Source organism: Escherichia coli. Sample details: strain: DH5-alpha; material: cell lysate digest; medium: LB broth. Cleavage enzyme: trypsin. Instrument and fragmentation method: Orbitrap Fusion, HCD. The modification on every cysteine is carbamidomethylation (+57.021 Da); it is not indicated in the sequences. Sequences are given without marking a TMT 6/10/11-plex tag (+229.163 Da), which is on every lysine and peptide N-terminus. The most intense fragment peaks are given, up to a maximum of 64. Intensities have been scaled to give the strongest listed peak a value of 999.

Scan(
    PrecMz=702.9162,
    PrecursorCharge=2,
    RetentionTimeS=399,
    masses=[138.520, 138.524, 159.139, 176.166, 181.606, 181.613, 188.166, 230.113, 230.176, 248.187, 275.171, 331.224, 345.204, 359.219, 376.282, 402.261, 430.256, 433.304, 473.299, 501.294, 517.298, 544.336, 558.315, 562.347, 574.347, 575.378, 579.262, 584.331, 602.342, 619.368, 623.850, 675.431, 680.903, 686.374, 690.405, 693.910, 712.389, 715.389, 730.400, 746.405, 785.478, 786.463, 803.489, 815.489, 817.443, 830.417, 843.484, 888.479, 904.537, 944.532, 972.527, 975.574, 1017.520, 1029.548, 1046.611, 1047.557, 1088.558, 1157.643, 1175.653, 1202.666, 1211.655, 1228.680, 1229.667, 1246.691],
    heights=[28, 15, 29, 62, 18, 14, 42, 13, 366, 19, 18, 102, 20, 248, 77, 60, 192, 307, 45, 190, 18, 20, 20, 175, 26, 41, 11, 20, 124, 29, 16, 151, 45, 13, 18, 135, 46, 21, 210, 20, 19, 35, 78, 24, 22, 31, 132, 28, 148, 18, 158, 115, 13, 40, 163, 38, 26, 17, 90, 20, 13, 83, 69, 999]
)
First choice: EAATQLEGK (prob. 99%)
PTMs: only the fixed ones | Chemical formula: C55[13C]8H107N13[15N]2O20 | Theoretical neutral mass: 1403.8026 Da | Intensity explained: 57% | Backbone bonds with an ion: 8 of 8 | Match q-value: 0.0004 | Observed mass: 1403.818 Da | Peptide ends: one end was not made by the enzyme | Residues the ladder does not order: none
Ions assigned: 376.282 is y1, 433.304 is y2, 562.347 is y3, 675.431 is y4, 803.489 is y5, 904.537 is y6, 975.574 is y7, 1046.611 is y8, 359.219 is b1, 430.256 is b2, 501.294 is b3, 602.342 is b4, 730.400 is b5, 843.484 is b6, 972.527 is b7, 1029.548 is b8, 544.336 is y3-H2O, 785.478 is y5-H2O, 786.463 is y5-NH3, 584.331 is b4-H2O, 712.389 is b5-H2O, 331.224 is a1, 402.261 is a2, 473.299 is a3, 574.347 is a4, 815.489 is a6, 944.532 is a7, 693.910 is precursor-H2O²⁺, 230.113 is internal-TQ